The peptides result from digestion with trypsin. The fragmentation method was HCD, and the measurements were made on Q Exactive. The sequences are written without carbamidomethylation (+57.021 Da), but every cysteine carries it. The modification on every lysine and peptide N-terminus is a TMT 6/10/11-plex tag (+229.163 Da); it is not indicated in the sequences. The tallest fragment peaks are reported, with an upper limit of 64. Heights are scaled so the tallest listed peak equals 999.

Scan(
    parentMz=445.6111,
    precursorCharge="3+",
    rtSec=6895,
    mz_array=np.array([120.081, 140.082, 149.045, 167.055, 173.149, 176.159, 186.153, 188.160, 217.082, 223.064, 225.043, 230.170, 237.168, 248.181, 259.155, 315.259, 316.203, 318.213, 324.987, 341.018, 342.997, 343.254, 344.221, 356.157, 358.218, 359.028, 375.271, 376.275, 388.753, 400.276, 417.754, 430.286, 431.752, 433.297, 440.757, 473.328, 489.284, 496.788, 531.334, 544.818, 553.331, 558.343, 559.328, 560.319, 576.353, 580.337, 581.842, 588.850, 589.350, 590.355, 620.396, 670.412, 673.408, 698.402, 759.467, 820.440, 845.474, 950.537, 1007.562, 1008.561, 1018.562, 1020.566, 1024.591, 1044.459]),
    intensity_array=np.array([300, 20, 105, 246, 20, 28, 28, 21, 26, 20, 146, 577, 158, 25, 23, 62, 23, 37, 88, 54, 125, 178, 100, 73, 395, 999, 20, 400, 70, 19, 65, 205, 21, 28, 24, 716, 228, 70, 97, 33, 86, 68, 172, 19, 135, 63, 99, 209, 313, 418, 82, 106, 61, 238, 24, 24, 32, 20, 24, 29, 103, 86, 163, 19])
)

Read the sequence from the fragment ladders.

Precursor: m/z 445.6111; charge: 3+; neutral mass: 1333.811 Da.

Start at 19.018 (water plus a proton) and follow the y series from the C-terminus:
y1 376.275: +357.257 = K(+229.16)
y2 473.328: +97.053 = P
y3 620.396: +147.068 = F
From: last y ion; to: whole peptide (MH+); difference: 714.42 = a stretch of undetermined residues

The b series is read from the N-terminus and starts from a proton (1.007):
b1 343.254: +342.247 = L/I with the terminal +229.16
b2 430.286: +87.032 = S
b3 559.328: +129.042 = tentatively E

Joining the ladders at b 559.328 and y 620.396: 156.10 = R

These singly charged ions give only part of the sequence: LS(129.042 Da)RFPK. Any L could be I.

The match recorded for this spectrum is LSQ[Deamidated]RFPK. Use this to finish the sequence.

- Q[Deamidated]: calculated 129.043, observed 129.042
Calculated mass 1333.812 Da; observed 1333.811 Da.

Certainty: 99%
Annotated peaks:
120.081: immonium F
230.170: whole tag
237.168: y2++
315.259: a1
343.254: b1
358.218: b4++
376.275: y1
388.753: y4++
430.286: b2
431.752: b5++
473.328: y2
496.788: y6++
531.334: a3
559.328: b3
620.396: y3
698.402: b4-NH3
759.467: y4-NH3
845.474: b5-NH3